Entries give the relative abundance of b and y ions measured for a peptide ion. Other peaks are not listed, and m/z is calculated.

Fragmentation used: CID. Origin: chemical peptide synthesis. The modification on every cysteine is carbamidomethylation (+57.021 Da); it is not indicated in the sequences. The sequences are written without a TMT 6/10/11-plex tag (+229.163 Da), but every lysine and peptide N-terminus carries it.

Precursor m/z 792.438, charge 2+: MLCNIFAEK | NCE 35
361.211 40 b1
362.216 5 y4^2
376.276 46 y1
474.295 34 b2
475.779 5 y6^2
505.318 30 y2
576.355 47 y3
634.325 26 b3
723.424 100 y4
748.368 66 b4
836.508 26 y5
861.452 66 b5
950.551 39 y6
1008.521 42 b6
1079.558 31 b7
1110.582 58 y7
1208.600 46 b8
1223.666 54 y8

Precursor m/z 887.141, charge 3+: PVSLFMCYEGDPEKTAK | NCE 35
376.276 13 y1
426.291 3 b2
447.313 3 y2
453.313 7 y4^2
513.323 4 b3
517.834 1 y5^2
548.361 5 y3
566.361 100 y6^2
626.407 7 b4
652.385 5 y8^2
716.906 5 y9^2
773.476 10 b5
798.438 13 y10^2
878.453 18 y11^2
904.516 4 b6
905.618 2 y4
943.973 4 y12^2
1017.507 7 y13^2
1034.661 1 y5
1056.531 3 b14^2
1064.547 3 b7
1074.049 4 y14^2
1107.055 2 b15^2
1117.566 6 y15^2
1131.714 8 y6
1142.573 5 b16^2
1167.100 2 y16^2
1227.610 2 b8
1246.741 2 y7
1303.762 3 y8
1356.653 4 b9
1413.674 1 b10
1432.805 4 y9
1528.701 33 b11
1755.899 1 y11

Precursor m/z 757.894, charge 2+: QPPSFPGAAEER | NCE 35
304.162 7 y2
358.229 40 b1
455.282 2 b2
504.241 1 y4
530.757 3 y10^2
552.334 1 b3
575.278 1 y5
579.283 32 y11^2
639.366 2 b4
729.353 14 y7
786.435 9 b5
876.421 2 y8
940.509 1 b7
963.453 7 y9
1011.546 2 b8
1060.506 7 y10
1082.583 1 b9
1157.559 100 y11
1211.626 10 b10
1340.668 6 b11